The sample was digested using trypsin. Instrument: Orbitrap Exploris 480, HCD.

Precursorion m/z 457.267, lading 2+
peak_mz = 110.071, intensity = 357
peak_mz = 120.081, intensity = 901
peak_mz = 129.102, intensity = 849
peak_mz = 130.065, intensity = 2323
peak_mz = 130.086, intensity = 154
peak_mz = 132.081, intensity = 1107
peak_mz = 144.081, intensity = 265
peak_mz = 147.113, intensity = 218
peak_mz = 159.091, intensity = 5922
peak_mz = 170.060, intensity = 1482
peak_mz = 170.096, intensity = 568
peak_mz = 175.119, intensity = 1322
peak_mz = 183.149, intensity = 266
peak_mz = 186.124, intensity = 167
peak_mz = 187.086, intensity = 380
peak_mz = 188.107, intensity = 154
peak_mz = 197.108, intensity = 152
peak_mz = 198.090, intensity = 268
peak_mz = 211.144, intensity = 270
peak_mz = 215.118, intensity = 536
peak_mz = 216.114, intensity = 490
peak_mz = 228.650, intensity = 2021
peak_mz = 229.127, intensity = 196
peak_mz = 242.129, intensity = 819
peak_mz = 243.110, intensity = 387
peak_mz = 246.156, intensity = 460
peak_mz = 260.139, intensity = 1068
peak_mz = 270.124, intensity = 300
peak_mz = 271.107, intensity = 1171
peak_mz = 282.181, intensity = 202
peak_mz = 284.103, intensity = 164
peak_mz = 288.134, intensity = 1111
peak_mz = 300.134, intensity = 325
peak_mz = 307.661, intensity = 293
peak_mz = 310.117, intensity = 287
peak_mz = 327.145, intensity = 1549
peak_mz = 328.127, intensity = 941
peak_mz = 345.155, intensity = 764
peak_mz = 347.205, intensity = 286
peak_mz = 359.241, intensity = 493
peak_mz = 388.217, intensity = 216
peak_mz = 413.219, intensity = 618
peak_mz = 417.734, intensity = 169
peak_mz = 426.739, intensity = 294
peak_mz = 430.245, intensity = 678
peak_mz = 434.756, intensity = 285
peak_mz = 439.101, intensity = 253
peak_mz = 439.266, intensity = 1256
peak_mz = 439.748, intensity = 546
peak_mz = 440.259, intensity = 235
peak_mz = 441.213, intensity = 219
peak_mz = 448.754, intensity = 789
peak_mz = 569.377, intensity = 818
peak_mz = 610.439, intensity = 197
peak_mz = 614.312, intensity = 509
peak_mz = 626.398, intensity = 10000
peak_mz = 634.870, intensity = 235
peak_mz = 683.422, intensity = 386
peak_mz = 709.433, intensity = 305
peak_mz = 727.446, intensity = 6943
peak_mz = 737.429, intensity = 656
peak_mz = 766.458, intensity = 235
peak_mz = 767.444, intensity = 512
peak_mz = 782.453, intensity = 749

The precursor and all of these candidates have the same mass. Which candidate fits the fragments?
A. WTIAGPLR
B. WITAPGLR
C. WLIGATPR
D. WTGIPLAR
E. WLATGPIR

Option D: WTGIPLAR. The b and y ion matches total 4 for A, 2 for B, 2 for C, 9 for D and 2 for E.

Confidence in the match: 99%
Fragment assignments:
mz,ion
159.091,imm. W
175.119,y1
183.149,int(IP-CO)
211.144,int(IP)
228.650,y4++
229.127,y2-NH3
246.156,y2
260.139,a2
270.124,b2-H2O
282.181,int(PLA)
288.134,b2
327.145,b3-H2O
345.155,b3
359.241,y3
439.266,y4-NH3
448.754,precursor-NH3++
569.377,y5
626.398,y6
709.433,y7-H2O
727.446,y7